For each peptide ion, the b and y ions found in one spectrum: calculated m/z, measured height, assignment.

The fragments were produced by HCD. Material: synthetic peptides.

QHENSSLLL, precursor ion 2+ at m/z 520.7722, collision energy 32
132.102[47] "y1";245.186[55] "y2"
266.125[13] "b2";342.141[4] "b6^2"
395.167[11] "b3";509.210[6] "b4"
596.242[12] "b5";683.274[44] "b6"
796.358[100] "b7";909.442[17] "b8"

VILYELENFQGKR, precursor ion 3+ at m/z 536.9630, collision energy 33
175.119[26] "y1";213.160[100] "b2"
244.651[1] "y4^2";303.214[4] "y2"
318.185[2] "y5^2";326.244[10] "b3"
360.235[27] "y3";375.206[8] "y6^2"
439.728[9] "y7^2";488.294[18] "y4"
489.307[5] "b4";496.270[36] "y8^2"
560.791[37] "y9^2";618.350[2] "b5"
635.362[19] "y5";642.323[58] "y10^2"
698.865[48] "y11^2";749.405[37] "y6"
755.407[5] "y12^2";878.448[39] "y7"
974.519[5] "b8";991.532[35] "y8"
1120.575[30] "y9";1121.588[18] "b9"
1283.638[6] "y10";1396.722[1] "y11"

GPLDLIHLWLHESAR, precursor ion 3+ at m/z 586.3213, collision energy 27
155.081[30] "b2";175.119[1] "y1"
268.166[9] "b3";300.148[12] "y5^2"
333.188[4] "y3";356.690[4] "y6^2"
383.193[11] "b4";449.730[8] "y7^2"
462.231[11] "y4";496.277[6] "b5"
506.272[11] "y8^2";523.295[3] "b9^2"
574.802[47] "y9^2";579.837[2] "b10^2"
599.290[16] "y5";609.361[3] "b6"
631.344[41] "y10^2";648.367[4] "b11^2"
687.886[32] "y11^2";712.374[12] "y6"
712.888[2] "b12^2";745.399[100] "y12^2"
746.420[7] "b7";801.941[81] "y13^2"
850.468[1] "y14^2";859.504[4] "b8"
898.453[15] "y7";1011.537[7] "y8"
1045.583[4] "b9";1148.596[4] "y9"
1158.667[5] "b10"

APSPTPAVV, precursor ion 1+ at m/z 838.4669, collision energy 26
169.097[7] "b2";256.129[7] "b3"
385.245[100] "y4";454.230[55] "b5"
486.292[7] "y5";583.345[82] "y6"
622.320[30] "b7";670.377[27] "y7"
721.388[60] "b8";767.430[18] "y8"

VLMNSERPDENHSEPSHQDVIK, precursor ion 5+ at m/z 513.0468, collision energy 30
147.113[33] "y1";213.160[29] "b2"
260.197[8] "y2";359.265[8] "y3"
370.208[7] "y6^2";426.214[6] "y11^3"
462.251[21] "y8^2";464.229[6] "y12^3"
464.239[6] "b8^2";474.292[5] "y4"
507.243[9] "y13^3";570.288[12] "y10^2"
579.262[7] "b15^3";602.351[10] "y5"
629.970[5] "y16^3";638.818[7] "y11^2"
672.984[5] "y17^3";695.839[3] "y12^2"
696.645[7] "b18^3";701.995[43] "y18^3"
734.987[21] "b19^3";740.009[100] "y19^3"
760.360[3] "y13^2";783.689[33] "y20^3"
826.442[3] "y7";866.400[3] "y15^2"
923.495[23] "y8";1052.537[4] "y9"
1139.569[4] "y10"

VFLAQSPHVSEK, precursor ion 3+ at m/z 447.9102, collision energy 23
147.113[10] "y1";247.144[26] "b2"
360.228[4] "b3";363.187[5] "y3"
456.233[15] "y8^2";462.256[4] "y4"
491.751[36] "y9^2";548.293[100] "y10^2"
599.315[4] "y5";621.828[28] "y11^2"
696.367[12] "y6";783.400[9] "y7"
911.458[4] "y8";982.495[3] "y9"

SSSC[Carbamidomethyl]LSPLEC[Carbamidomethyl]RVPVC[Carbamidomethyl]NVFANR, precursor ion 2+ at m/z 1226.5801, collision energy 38
175.071[9] "b2";175.119[62] "y1"
289.162[13] "y2";360.199[14] "y3"
422.134[19] "b4";507.267[15] "y4"
535.218[9] "b5";606.336[9] "y5"
622.250[9] "b6";639.284[15] "b11^2"
720.379[14] "y6";746.369[48] "y12^2"
880.409[13] "y7";915.959[14] "y15^2"
959.475[10] "y16^2";1076.531[100] "y9"
1175.599[34] "y10";1277.561[10] "b11"
1376.630[7] "b12"

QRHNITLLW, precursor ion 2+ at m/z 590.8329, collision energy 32
205.097[65] "y1";268.638[15] "b4^2"
285.167[5] "b2";318.181[47] "y2"
325.180[37] "b5^2";375.704[100] "b6^2"
422.226[5] "b3";432.246[71] "b7^2"
488.788[15] "b8^2";536.269[11] "b4"
649.353[19] "b5";750.401[32] "b6"
863.485[75] "b7";976.569[32] "b8"

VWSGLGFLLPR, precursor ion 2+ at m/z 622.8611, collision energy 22
175.119[1] "y1";272.172[27] "y2"
286.155[60] "b2";373.187[10] "b3"
385.256[14] "y3";430.208[3] "b4"
480.287[2] "y9^2";498.340[10] "y4"
543.293[17] "b5";573.327[15] "y10^2"
600.314[5] "b6";645.408[10] "y5"
702.430[45] "y6";747.382[4] "b7"
815.514[6] "y7";860.466[7] "b8"
872.535[19] "y8";959.567[100] "y9"
973.551[11] "b9";1145.647[2] "y10"

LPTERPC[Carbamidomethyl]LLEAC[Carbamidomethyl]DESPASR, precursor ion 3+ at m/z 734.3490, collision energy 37
175.119[26] "y1";211.144[16] "b2"
215.624[12] "y4^2";259.140[2] "y5^2"
262.151[9] "y2";312.192[2] "b3"
333.188[9] "y3";427.713[65] "b7^2"
430.241[81] "y4";441.234[2] "b4"
461.190[7] "y8^2";484.255[61] "b8^2"
517.273[100] "y5";540.797[6] "b9^2"
597.336[12] "b5";605.318[9] "b10^2"
640.837[3] "b11^2";646.315[99] "y6"
761.342[91] "y7";802.856[1] "y14^2"
854.419[50] "b7";880.906[8] "y15^2"
921.373[75] "y8";945.428[10] "y16^2"
967.503[49] "b8";992.410[80] "y9"
995.951[51] "y17^2";1044.478[54] "y18^2"
1080.587[16] "b9";1121.453[46] "y10"
1209.630[23] "b10";1234.537[12] "y11"
1280.667[9] "b11";1347.621[4] "y12"
1555.724[2] "b13";1604.704[6] "y14"